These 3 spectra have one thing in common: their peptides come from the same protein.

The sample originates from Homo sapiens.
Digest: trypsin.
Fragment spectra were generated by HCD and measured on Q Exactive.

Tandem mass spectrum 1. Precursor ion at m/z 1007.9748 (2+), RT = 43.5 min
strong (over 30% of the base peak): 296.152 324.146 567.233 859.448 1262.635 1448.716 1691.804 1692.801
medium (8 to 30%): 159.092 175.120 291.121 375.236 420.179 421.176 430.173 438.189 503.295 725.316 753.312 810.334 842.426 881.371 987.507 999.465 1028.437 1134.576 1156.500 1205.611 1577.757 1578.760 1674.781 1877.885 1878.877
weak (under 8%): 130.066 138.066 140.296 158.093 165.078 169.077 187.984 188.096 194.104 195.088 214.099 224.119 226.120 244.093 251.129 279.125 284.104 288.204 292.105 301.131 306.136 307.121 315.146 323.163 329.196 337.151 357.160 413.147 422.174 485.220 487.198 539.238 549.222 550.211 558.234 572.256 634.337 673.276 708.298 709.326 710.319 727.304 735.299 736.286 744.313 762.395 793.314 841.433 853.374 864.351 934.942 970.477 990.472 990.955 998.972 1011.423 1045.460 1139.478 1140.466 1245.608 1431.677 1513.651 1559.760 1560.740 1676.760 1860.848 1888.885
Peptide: HWNEWGAFQPQMQSLR
Posterior probability: 99%
Labelled peaks: [(158.093, "y_1-NH3"), (159.092, "W immonium"), (175.120, "y_1"), (226.120, "internal QP"), (244.093, "internal NE"), (288.204, "y_2"), (296.152, "a_2"), (301.131, "internal WN"), (306.136, "b_2-H2O"), (315.146, "internal WGA"), (324.146, "b_2"), (357.160, "internal PQM"), (375.236, "y_3"), (420.179, "b_3-H2O"), (430.173, "internal WNE"), (438.189, "b_3"), (485.220, "internal QPQM"), (487.198, "internal NEWG"), (503.295, "y_4"), (539.238, "a_4"), (549.222, "b_4-H2O"), (550.211, "b_4-NH3"), (567.233, "b_4"), (572.256, "internal PQMQS"), (634.337, "y_5"), (725.316, "a_5"), (735.299, "b_5-H2O"), (736.286, "b_5-NH3"), (753.312, "b_5"), (762.395, "y_6"), (793.314, "b_6-NH3"), (810.334, "b_6"), (841.433, "y_7-H2O"), (842.426, "y_7-NH3"), (853.374, "a_7"), (859.448, "y_7"), (864.351, "b_7-NH3"), (881.371, "b_7"), (970.477, "y_8-NH3"), (987.507, "y_8"), (998.972, "p-H2O++"), (999.465, "p-NH3++"), (1011.423, "b_8-NH3"), (1028.437, "b_8"), (1134.576, "y_9"), (1139.478, "b_9-NH3"), (1156.500, "b_9"), (1205.611, "y_10"), (1245.608, "y_11-NH3"), (1262.635, "y_11"), (1431.677, "y_12-NH3"), (1448.716, "y_12"), (1559.760, "y_13-H2O"), (1560.740, "y_13-NH3"), (1577.757, "y_13"), (1578.760, "y_13 iso1"), (1674.781, "y_14-NH3"), (1691.804, "y_14"), (1692.801, "y_14 iso1"), (1860.848, "y_15-NH3"), (1877.885, "y_15"), (1878.877, "y_15 iso1")]

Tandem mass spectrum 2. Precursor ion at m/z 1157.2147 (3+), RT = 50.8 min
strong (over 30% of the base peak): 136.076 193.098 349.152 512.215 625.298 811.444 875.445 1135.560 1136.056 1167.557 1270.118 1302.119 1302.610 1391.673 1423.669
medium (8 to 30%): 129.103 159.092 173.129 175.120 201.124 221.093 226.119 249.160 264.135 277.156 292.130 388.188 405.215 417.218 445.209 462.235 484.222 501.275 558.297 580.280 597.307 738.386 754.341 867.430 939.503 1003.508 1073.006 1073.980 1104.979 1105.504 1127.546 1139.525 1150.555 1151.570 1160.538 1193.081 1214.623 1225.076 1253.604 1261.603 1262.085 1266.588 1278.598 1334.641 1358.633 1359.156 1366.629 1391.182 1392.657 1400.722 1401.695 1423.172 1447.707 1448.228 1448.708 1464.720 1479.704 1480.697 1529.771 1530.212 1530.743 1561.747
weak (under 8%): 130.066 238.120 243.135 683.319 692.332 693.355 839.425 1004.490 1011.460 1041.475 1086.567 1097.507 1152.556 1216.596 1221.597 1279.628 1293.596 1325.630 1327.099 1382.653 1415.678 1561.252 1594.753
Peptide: GYQYLLEPGDFRHWNEWGAFQPQM[Oxidation]QSLR
Posterior probability: 99%
Labelled peaks: [(136.076, "Y immonium"), (159.092, "W immonium"), (175.120, "y_1"), (193.098, "a_2"), (221.093, "b_2"), (349.152, "b_3"), (405.215, "internal QYL"), (484.222, "a_4"), (512.215, "b_4"), (597.307, "a_5"), (625.298, "b_5"), (738.386, "b_6"), (811.444, "y_7-CH4SO"), (867.430, "b_7"), (875.445, "y_7"), (939.503, "y_8-CH4SO"), (1003.508, "y_8"), (1086.567, "y_9-CH4SO"), (1135.560, "y_18-CH4SO++"), (1136.056, "y_18-CH4SO++ iso1"), (1160.538, "b_19++"), (1167.557, "y_18++"), (1221.597, "y_10"), (1225.076, "y_19++"), (1261.603, "y_11-NH3"), (1266.588, "b_11-NH3"), (1270.118, "y_21-CH4SO++"), (1293.596, "y_21-NH3++"), (1302.119, "y_21++"), (1302.610, "y_21++ iso1"), (1366.629, "y_22++"), (1391.182, "y_23-CH4SO++"), (1391.673, "y_23-CH4SO++ iso1"), (1400.722, "y_12-CH4SO"), (1423.172, "y_23++"), (1423.669, "y_23++ iso1"), (1447.707, "y_24-CH4SO++"), (1464.720, "y_12"), (1479.704, "y_24++"), (1561.252, "y_25++"), (1561.747, "y_25++ iso1")]

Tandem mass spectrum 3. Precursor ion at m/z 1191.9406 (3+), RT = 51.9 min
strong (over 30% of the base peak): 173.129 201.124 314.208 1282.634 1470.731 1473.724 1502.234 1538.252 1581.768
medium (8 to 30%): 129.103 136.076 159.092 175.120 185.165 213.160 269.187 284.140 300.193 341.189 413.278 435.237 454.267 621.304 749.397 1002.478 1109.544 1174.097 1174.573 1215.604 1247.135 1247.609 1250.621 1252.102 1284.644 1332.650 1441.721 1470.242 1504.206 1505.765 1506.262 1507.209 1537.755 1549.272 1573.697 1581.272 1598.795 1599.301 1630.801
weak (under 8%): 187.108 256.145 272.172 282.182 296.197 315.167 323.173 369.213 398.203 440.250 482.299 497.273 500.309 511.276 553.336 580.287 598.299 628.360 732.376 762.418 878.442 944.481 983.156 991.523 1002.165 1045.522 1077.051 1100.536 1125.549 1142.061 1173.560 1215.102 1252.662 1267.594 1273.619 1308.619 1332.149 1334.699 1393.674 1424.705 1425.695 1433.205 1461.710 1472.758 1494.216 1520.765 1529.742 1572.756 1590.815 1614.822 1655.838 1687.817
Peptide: SIIVSAGPWVAFEQSNFRGEM[Oxidation]FILEKGEYPR
Posterior probability: 99%
Labelled peaks: [(136.076, "Y immonium"), (159.092, "W immonium"), (173.129, "a_2"), (175.120, "y_1"), (185.165, "internal IV-CO"), (187.108, "internal VS"), (201.124, "b_2"), (213.160, "internal IV"), (256.145, "internal PW-CO"), (272.172, "y_2"), (282.182, "internal IVS-H2O"), (284.140, "internal PW"), (296.197, "b_3-H2O"), (300.193, "internal IVS"), (314.208, "b_3"), (315.167, "internal EKG"), (413.278, "b_4"), (435.237, "y_3"), (482.299, "b_5-H2O"), (500.309, "b_5"), (553.336, "b_6-H2O"), (621.304, "y_5"), (732.376, "y_6-NH3"), (749.397, "y_6"), (878.442, "y_7"), (944.481, "y_15++"), (991.523, "y_8"), (1100.536, "y_18-NH3++"), (1173.560, "y_19++"), (1273.619, "y_21-H2O++"), (1332.149, "y_22++"), (1332.650, "y_22++ iso1"), (1441.721, "y_24-CH4SO++"), (1470.242, "y_25-CH4SO++"), (1470.731, "y_25-CH4SO++ iso1"), (1473.724, "y_24++"), (1502.234, "y_25++"), (1505.765, "b_27++"), (1506.262, "b_27++ iso1"), (1537.755, "y_26++"), (1538.252, "y_26++ iso1"), (1549.272, "y_27-CH4SO++"), (1572.756, "y_27-NH3++"), (1581.272, "y_27++"), (1581.768, "y_27++ iso1"), (1598.795, "y_28-CH4SO++"), (1599.301, "y_28-CH4SO++ iso1"), (1630.801, "y_28++")]

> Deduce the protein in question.
Beta-crystallin B1 (CRYBB1, P53674).

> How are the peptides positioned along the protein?
SIIVSAGPWVAFEQSNFRGEMFILEKGEYPR (93-123), GYQYLLEPGDFRHWNEWGAFQPQMQSLR (203-230), HWNEWGAFQPQMQSLR (215-230).

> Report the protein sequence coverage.
The protein has 252 residues and they cover 59 of them (23%).